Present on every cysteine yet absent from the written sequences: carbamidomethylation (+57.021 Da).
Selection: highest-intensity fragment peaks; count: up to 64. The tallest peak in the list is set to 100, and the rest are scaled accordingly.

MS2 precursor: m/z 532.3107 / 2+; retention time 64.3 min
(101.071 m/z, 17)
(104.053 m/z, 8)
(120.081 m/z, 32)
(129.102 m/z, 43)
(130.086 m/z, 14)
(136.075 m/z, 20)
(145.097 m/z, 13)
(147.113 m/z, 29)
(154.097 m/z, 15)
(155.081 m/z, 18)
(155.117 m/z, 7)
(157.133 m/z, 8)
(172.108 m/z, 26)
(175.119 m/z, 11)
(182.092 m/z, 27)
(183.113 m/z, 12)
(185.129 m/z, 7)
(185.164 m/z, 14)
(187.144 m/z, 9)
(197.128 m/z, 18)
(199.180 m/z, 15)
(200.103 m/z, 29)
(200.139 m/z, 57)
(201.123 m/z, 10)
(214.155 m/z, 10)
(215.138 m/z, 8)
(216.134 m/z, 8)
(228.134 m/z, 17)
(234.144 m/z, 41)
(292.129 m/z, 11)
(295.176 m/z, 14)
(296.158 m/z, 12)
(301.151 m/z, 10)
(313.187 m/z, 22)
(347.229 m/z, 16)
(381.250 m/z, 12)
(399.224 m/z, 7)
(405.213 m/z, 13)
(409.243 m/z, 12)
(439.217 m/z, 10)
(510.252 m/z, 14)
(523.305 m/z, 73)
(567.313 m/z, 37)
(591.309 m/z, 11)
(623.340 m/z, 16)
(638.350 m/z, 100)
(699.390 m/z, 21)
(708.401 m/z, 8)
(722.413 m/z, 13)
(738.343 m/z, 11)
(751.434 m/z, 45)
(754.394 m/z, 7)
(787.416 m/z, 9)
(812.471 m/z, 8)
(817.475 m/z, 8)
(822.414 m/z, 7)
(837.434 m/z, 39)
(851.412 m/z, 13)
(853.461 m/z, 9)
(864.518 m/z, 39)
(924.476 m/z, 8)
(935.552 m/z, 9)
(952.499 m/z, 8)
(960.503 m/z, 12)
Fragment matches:
m/z 101.071: a1
m/z 129.102: y1-H2O
m/z 130.086: y1-NH3
m/z 136.075: imm(Y)
m/z 147.113: y1
m/z 157.133: int AL-CO
m/z 172.108: a2
m/z 182.092: b2-H2O
m/z 183.113: int LS-H2O
m/z 185.129: int AL
m/z 200.103: b2
m/z 201.123: int LS
m/z 216.134: y2-H2O
m/z 234.144: y2
m/z 292.129: int AGY
m/z 295.176: b3-H2O
m/z 296.158: b3-NH3
m/z 313.187: b3
m/z 347.229: y3
m/z 405.213: int IAGY
m/z 409.243: b4-NH3
m/z 523.305: precursor-H2O 2+
m/z 567.313: y5
m/z 638.350: y6
m/z 751.434: y7
m/z 812.471: b8-H2O
m/z 864.518: y8
m/z 935.552: y9
Suggested sequence: QALIAGYLSK
Match probability: 0.99
PTMs: none; Formula: C49H82N12O14; Monoisotopic mass: 1062.6073 Da; Precursor mass error: -0.5 ppm; Bond coverage: 8 of 9; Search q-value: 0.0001; Precursor neutral mass: 1062.607 Da
Likely also present: NLDVLAYEK [z=2] - b2 228.134, y3 439.217, y4 510.252, y5 623.340, y6 722.413, y7 837.434

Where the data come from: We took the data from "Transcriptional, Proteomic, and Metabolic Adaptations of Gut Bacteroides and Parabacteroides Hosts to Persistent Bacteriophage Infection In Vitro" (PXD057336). The peptides result from digestion with trypsin. The fragmentation method was HCD, and the measurements were made on Orbitrap Exploris 480.